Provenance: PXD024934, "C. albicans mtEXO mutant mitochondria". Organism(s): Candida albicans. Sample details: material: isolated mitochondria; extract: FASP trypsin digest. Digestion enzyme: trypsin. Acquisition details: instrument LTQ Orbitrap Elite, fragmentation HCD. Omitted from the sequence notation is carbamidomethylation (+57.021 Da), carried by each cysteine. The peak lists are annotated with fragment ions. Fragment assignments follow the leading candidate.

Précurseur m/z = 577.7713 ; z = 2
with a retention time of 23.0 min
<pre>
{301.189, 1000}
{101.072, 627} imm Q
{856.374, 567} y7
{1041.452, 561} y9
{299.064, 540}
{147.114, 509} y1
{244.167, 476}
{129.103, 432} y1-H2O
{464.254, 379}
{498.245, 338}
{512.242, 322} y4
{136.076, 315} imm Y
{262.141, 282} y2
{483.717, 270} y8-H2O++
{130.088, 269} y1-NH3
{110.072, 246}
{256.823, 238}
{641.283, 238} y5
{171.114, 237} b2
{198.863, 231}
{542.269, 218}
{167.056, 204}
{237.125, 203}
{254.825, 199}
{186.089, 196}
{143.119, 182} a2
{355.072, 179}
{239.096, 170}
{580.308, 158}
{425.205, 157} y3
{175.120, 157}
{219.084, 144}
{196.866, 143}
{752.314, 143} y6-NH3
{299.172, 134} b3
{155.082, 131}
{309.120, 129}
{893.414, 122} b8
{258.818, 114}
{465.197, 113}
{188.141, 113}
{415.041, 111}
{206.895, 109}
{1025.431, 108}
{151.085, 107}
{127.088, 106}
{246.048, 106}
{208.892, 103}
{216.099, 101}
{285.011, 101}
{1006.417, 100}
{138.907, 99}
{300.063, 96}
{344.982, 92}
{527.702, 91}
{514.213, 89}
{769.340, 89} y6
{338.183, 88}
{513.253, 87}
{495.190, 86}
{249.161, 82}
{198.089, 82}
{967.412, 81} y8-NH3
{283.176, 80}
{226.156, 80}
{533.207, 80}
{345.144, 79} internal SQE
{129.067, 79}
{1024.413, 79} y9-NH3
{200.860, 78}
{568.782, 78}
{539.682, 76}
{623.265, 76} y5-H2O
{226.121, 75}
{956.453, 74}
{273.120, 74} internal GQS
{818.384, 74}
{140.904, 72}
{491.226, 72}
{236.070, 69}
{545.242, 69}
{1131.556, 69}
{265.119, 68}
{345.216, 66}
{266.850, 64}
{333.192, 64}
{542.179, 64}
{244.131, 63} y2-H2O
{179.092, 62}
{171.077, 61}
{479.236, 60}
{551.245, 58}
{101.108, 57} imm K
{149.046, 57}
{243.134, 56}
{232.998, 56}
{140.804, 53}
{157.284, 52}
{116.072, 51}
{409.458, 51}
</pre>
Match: LGQSQESYDK [secure, 99%]
Modified residues: none
Elemental formula: C48H75N13O20
Error: +2.5 ppm
Intensity explained: 37%
Bonds covered: 9 of 9
Precursor neutral mass: 1153.528 Da
Order taken from the database: none